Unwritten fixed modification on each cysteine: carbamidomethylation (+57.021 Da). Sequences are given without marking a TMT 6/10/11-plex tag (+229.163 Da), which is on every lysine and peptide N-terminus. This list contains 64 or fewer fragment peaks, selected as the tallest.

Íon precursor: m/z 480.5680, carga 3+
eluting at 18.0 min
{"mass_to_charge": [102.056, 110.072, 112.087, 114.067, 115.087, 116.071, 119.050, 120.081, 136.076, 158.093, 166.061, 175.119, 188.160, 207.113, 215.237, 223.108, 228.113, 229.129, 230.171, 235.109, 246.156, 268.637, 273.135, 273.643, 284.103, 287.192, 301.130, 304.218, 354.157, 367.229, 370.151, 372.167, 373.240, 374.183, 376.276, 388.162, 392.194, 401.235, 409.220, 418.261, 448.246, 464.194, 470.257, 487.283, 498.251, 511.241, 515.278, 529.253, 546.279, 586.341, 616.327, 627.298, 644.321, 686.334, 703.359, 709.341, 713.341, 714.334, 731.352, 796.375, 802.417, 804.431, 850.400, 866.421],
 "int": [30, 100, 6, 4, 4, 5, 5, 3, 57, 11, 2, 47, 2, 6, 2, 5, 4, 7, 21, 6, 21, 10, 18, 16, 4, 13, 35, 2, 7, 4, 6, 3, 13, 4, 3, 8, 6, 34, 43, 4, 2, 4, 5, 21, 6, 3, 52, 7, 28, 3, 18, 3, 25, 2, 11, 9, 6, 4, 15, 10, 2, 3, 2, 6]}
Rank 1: GNNESYHYAR
Certainty: 99%
Monoisotopic mass: 1438.6792 Da
Bonds covered: 9 of 9
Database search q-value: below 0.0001
Explained peaks: 175.119 is y1 | 246.156 is y2 | 409.220 is y3 | 546.279 is y4 | 273.643 is y4++ | 709.341 is y5 | 796.375 is y6 | 287.192 is b1 | 401.235 is b2 | 515.278 is b3 | 644.321 is b4 | 731.352 is b5 | 158.093 is y1-NH3 | 229.129 is y2-NH3 | 392.194 is y3-NH3 | 529.253 is y4-NH3 | 498.251 is b3-NH3 | 627.298 is b4-NH3 | 713.341 is b5-H2O | 373.240 is a2 | 487.283 is a3 | 616.327 is a4 | 703.359 is a5 | 207.113 is int. YA-CO | 235.109 is int. YA | 273.135 is int. YH-CO | 301.130 is int. YH | 370.151 is int. SYH-H2O | 372.167 is int. HYA | 388.162 is int. SYH | 464.194 is int. YHY | 102.056 is immonium E | 110.072 is immonium H | 112.087 is immonium R-NH3 | 136.076 is immonium Y | 230.171 is whole tag

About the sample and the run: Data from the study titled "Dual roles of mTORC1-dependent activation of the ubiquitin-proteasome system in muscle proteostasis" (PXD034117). The sample analysed here came from Mus musculus. Digestion was done with trypsin. The spectra were recorded on Q Exactive HF.